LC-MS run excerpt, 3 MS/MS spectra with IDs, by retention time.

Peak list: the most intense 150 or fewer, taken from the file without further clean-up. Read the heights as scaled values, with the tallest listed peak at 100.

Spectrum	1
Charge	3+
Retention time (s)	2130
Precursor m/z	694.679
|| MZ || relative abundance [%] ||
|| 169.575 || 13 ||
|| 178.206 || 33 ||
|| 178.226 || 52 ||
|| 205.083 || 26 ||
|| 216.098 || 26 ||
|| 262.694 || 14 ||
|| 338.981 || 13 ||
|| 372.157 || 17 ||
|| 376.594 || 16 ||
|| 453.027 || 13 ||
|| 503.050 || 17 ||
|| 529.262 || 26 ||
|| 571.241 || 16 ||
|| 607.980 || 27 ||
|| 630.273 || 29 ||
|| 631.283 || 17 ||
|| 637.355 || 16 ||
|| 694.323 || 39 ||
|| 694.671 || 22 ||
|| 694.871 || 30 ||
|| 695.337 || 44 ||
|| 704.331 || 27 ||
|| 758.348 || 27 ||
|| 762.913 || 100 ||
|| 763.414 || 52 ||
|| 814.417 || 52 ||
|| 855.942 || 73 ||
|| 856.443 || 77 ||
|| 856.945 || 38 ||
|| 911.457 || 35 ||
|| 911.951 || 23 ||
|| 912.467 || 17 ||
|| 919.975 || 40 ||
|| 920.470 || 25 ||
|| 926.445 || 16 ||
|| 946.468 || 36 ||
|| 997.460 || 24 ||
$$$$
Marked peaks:
814.417  y6
762.913  y12^2+
855.942  y14^2+
919.975  y15^2+
372.157  b3
911.457  y15-NH3^2+
216.098  a2
763.414  y12^2+ 13C
856.443  y14^2+ 13C
856.945  y14^2+ 13C2
911.951  y15-NH3^2+ 13C
920.470  y15^2+ 13C
Call: NEQGEPEDLKKPEGK[+114.0429]NR
ID confidence: fairly high, 90%
Intensity explained: 48%
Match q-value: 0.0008
Protein match: E3 ubiquitin-protein ligase RNF213 (RNF213, Q63HN8)

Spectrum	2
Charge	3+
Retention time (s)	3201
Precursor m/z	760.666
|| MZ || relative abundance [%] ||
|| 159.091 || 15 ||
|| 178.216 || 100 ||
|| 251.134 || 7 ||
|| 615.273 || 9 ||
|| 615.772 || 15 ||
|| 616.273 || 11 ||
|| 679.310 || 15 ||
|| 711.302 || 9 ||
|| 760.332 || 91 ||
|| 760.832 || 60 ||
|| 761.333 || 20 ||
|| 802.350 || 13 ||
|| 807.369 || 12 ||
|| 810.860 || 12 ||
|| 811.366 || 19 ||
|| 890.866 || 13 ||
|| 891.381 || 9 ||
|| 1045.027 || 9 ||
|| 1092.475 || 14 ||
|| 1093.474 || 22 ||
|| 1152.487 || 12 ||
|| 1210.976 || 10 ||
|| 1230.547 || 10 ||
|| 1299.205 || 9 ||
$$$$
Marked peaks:
679.310  y7
807.369  y8
1152.487  y11
810.860  y14^2+
802.350  y14-NH3^2+
159.091  imm. W
811.366  y14^2+ 13C
Call: IAWEC[+57.0215]PEK[+114.0429]NC[+57.0215]AQGEGSMAK
ID confidence: fairly high, 90%
Intensity explained: 19%
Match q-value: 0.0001
Protein match: (E3-independent) E2 ubiquitin-conjugating enzyme (UBE2O, Q9C0C9)

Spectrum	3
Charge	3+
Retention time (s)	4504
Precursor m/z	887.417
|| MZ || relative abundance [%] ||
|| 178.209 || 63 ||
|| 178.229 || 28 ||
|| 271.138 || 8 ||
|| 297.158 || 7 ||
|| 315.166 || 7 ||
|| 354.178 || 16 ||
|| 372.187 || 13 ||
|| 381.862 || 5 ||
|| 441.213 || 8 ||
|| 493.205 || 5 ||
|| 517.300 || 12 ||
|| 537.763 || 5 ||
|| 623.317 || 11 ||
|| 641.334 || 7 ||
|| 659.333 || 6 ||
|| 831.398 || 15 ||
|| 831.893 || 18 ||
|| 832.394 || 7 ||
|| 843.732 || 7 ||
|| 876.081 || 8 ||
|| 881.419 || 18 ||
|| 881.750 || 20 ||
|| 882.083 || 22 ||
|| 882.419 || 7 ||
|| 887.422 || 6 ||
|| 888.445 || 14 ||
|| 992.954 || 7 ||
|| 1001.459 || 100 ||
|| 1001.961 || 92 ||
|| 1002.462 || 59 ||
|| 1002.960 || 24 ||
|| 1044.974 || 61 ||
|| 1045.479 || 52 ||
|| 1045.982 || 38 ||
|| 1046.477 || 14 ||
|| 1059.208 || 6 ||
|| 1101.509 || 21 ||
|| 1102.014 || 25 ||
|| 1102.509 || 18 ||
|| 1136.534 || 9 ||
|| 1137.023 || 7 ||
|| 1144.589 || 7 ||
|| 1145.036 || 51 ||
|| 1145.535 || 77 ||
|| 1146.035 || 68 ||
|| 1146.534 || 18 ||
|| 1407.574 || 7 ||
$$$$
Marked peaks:
517.300  y3
537.763  y8^2+
831.398  y13^2+
1001.459  y16^2+
1044.974  y17^2+
1101.509  y18^2+
1145.036  y19^2+
372.187  b2
659.333  b5
992.954  y16-NH3^2+
1136.534  y19-NH3^2+
354.178  b2-H2O
441.213  b3-H2O
641.334  b5-H2O
881.419  precursor-H2O^3+
887.422  precursor^3+
831.893  y13^2+ 13C
832.394  y13^2+ 13C2
881.750  precursor-H2O^3+ 13C
882.083  precursor-H2O^3+ 13C2
882.419  precursor-H2O^3+ 13C3
1001.961  y16^2+ 13C
1002.462  y16^2+ 13C2
1002.960  y16^2+ 13C3
1045.479  y17^2+ 13C
1045.982  y17^2+ 13C2
1046.477  y17^2+ 13C3
1102.014  y18^2+ 13C
1102.509  y18^2+ 13C2
1145.535  y19^2+ 13C
1146.035  y19^2+ 13C2
1146.534  y19^2+ 13C3
Call: EK[+114.0429]SLSPQDEQC[+57.0215]AVEEALDWRR
ID confidence: fairly high, 90%
Intensity explained: 83%
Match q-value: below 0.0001
Protein match: E3 ubiquitin-protein ligase RNF213 (RNF213, Q63HN8)

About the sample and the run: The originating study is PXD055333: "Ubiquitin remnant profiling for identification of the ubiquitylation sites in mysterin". The specimen is from Homo sapiens. Sample conditions: strain: HEK293T; material: cells; genotype: mysterin wild type overexpression; extract: K-ε-GG ubiquitin remnant peptide enrichment. Digestion protease: trypsin. MS2 spectra: HCD, acquired on Orbitrap Fusion Lumos.